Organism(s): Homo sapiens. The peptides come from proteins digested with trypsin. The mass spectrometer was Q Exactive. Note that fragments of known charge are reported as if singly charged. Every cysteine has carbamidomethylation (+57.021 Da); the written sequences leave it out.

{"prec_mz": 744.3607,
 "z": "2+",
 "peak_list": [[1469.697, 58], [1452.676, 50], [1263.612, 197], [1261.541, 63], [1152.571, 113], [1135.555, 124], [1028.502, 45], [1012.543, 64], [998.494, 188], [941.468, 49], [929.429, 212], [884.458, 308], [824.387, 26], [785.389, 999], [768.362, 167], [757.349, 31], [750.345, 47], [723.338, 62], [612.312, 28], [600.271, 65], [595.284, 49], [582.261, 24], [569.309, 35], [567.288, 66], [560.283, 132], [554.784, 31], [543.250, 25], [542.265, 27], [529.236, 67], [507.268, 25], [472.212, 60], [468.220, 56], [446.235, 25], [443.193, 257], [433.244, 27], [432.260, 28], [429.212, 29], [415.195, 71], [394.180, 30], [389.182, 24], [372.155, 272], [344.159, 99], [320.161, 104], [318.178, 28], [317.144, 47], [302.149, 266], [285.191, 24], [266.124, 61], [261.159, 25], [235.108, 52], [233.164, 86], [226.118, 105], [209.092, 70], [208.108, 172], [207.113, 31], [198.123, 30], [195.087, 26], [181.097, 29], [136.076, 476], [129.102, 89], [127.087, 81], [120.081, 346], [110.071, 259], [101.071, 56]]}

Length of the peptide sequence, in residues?
14 amino acid residues.

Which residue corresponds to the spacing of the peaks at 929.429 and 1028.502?
Gap 99.073: valine (V), residue mass 99.068.

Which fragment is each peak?
a1 at 101.071; imm H at 110.071; imm Y at 136.076; int GH at 195.087; a2 at 198.123; int YA-CO at 207.113; b2-H2O at 208.108; b2-NH3 at 209.092; b2 at 226.118; int YA at 235.108; int HQ at 266.124; y3-H2O at 317.144; b3-NH3 at 372.155; b3 at 389.182; int AGHQ at 394.180; b4-NH3 at 443.193; y4 at 472.212; y5 at 529.236; b5-NH3 at 542.265; y6-H2O at 582.261; y6 at 600.271; b7-H2O at 757.349; y8-H2O at 824.387; y9 at 929.429; b9-H2O at 941.468; b10-H2O at 998.494; y10 at 1028.502; b11-H2O at 1135.555; b12-H2O at 1263.612

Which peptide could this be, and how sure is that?
QPYAVSELAGHQTS (0.99)

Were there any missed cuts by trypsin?
It has none.

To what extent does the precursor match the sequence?
The theoretical m/z is 744.3599, which gives an error of +1.1 ppm.